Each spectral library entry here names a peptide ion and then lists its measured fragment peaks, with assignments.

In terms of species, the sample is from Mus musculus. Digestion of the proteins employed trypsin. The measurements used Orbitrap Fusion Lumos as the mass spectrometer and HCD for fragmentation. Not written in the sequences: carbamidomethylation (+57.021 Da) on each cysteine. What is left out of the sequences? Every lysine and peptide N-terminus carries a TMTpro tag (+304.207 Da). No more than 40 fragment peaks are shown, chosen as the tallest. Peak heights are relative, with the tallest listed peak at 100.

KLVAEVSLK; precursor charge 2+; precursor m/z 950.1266
175.119 32
178.257 51
178.267 15
230.171 51
244.093 13
246.156 12
305.214 33 tag ion
313.115 10
323.226 29
359.241 18
388.289 12
390.304 15
418.299 62
451.320 50 y1
517.367 43
564.405 16 y2
645.430 19
651.436 29 y3
737.518 44 b1
750.506 14 y4
760.453 100
850.602 34 b2
859.522 32
879.549 10 y5
930.557 20
990.562 11
1020.708 20 b4
1049.654 15 y7
1144.597 21
1145.598 23
1149.750 39 b5
1162.728 15 y8
1215.628 21
1248.825 29 b6
1335.851 17 b7
1344.682 12
1670.089 14
1739.107 11
1742.125 53
1745.127 15
Confidence in the match: 99%

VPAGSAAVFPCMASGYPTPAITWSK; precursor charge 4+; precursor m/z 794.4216
120.081 16 imm F
159.092 22 imm W
169.097 25 int PA
230.096 8 int PC-CO
230.171 9
258.091 27 int PC
282.182 12 int PAI
305.215 9 tag ion
349.712 36
358.717 26
365.219 11
367.198 10 int PTPA
376.288 10 a1
383.229 8 int TPAI
385.230 84
389.132 19 int PCM
394.236 49
404.283 79 b1
429.754 45
451.321 52 y1
460.169 17 int PCMA
479.289 12
538.353 100 y2
553.832 10 y7(2+)
572.374 10 b3
629.395 12 b4
698.417 36 b5-H2O
716.428 17 b5
724.433 49 y3
738.412 10
739.292 15
767.287 16
787.465 21 b6
825.481 56 y4
858.502 64 b7
938.566 11 y5
957.571 50 b8
1104.639 38 b9
1106.655 24 y7
1304.757 16 y9
Confidence in the match: 99%